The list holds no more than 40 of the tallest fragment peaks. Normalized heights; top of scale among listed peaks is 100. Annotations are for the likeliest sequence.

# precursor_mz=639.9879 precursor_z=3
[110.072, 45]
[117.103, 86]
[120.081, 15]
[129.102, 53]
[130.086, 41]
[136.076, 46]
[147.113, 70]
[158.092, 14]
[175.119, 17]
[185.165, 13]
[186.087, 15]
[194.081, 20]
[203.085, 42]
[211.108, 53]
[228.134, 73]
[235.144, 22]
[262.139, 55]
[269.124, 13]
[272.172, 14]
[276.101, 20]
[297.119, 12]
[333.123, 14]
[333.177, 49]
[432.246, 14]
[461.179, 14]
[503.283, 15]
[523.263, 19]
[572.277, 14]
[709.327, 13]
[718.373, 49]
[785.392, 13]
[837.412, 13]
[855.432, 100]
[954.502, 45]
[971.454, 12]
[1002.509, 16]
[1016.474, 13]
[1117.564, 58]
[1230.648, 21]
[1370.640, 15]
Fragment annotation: H immonium = 110.072, y(1)-H2O = 129.102, y(1)-NH3 = 130.086, Y immonium = 136.076, y(1) = 147.113, NA-CO internal = 158.092, NA internal = 186.087, b(2)-NH3 = 211.108, b(2) = 228.134, y(2) = 262.139, M(+15.99)Q internal = 276.101, NAM(+15.99) internal = 333.123, y(3) = 333.177, y(4) = 432.246, QNAM(+15.99) internal = 461.179, y(5) = 503.283, y(7) = 718.373, y(8) = 855.432, y(9) = 954.502, y(10) = 1117.564, y(11) = 1230.648
Likeliest peptide: VQNAM(+15.99)QLYVHSQAVADK (0.99)
PTMs: oxidation on M5
Molecular formula: C82H132N24O27S
Precursor error: +0.2 ppm
Matched intensity: 69%
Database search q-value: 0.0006
Order not shown by the fragments: V1-Q2, N3-Q6, S11-Q12

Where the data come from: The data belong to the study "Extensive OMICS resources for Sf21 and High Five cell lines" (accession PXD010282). Species in the dataset: Spodoptera frugiperda and Trichoplusia ni. Experimental condition: strain: Sf21; material: cells; extract: tryptic peptides, high pH reversed-phase prefractionated; method: MaxQuant Andromeda peak list, HCD FTMS. The protein sample was treated with trypsin for digestion. Fragments with a clear isotope pattern were recalculated as singly charged ions.